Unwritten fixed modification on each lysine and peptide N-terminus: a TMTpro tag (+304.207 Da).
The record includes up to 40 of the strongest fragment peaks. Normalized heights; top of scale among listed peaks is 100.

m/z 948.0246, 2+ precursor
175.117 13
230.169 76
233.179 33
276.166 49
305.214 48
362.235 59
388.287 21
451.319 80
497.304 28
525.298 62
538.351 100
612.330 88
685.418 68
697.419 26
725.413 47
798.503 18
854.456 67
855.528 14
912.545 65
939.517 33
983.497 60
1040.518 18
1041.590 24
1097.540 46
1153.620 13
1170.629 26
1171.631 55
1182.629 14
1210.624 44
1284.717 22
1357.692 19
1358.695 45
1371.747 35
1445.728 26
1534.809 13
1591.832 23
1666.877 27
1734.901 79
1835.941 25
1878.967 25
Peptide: GYSIEEGGLFSK
How sure: 0.99
PTMs: only the fixed ones
Theoretical neutral mass: 1894.0333 Da
Mass error: +0.7 ppm
Intensity explained: 63%
Bonds covered: 11 of 11
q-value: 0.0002
Observed mass: 1894.035 Da
Fragment ions:
538.35	y2
612.33	b3
451.32	y1
685.42	y3
854.46	b5
912.55	y6
525.30	b2
983.50	b6
362.24	b1
305.21	tag ion
725.41	b4
1097.54	b8
1210.62	b9
497.30	a2
1170.63	y8
697.42	a4
1041.59	y7
1357.69	b10
798.50	y4
1040.52	b7
855.53	y5
1182.63	a9

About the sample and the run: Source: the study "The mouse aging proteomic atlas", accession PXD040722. Sample: Mus musculus. Recorded for this sample: strain: C57BL/6J; genotype: wild type; mixed in run: ages 6, 15, 24 and 30 months. Enzymatic digestion was performed using trypsin. Measurements were performed with Orbitrap Fusion Lumos as the instrument.